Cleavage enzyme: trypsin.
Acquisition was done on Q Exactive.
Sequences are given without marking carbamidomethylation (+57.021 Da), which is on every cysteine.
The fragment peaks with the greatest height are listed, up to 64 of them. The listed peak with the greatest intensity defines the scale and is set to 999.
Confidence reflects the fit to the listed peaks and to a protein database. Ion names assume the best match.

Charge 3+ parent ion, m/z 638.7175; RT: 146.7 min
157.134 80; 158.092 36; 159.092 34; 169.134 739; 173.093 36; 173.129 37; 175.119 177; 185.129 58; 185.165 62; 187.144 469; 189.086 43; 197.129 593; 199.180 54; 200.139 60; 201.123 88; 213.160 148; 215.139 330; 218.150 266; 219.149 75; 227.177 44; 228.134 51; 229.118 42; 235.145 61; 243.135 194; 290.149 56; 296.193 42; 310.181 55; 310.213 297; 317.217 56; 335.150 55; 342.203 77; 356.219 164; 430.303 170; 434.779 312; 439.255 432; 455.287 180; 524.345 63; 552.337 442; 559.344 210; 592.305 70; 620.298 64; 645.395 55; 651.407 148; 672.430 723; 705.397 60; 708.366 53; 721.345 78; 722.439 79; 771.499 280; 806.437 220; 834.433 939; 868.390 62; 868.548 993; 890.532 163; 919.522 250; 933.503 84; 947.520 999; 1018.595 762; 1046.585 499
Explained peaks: y2+ +AK 218.15, y3+ +V 317.22, y4+ +L 430.30, y5+ +E 559.34, y6+ +L 672.43, y7+ +V 771.50, y8+ +P 868.55, y8++ 434.78, b2+ +IT 215.14, b7+ 834.43, b8+ +L 947.52, b9+ +V 1046.59, y2-H2O+ 200.14, y2-NH3+ 201.12, b2-H2O+ 197.13, b3-H2O+ 310.21, a2+ 187.14, a7+ 806.44, a8+ 919.52, a9+ 1018.60, internal LV-CO 185.17, internal LV 213.16, internal VQ 228.13, internal LE 243.14, internal VLE 342.20, internal LEL 356.22, internal PVLE 439.26, internal VLEL 455.29, internal PVLEL 552.34, internal PVLELV 651.41
Likeliest peptide: ITLVQQELVPVLELVAK, carrying a sodium ion in place of a proton (+21.982 Da) at an undetermined site
P(correct): 90%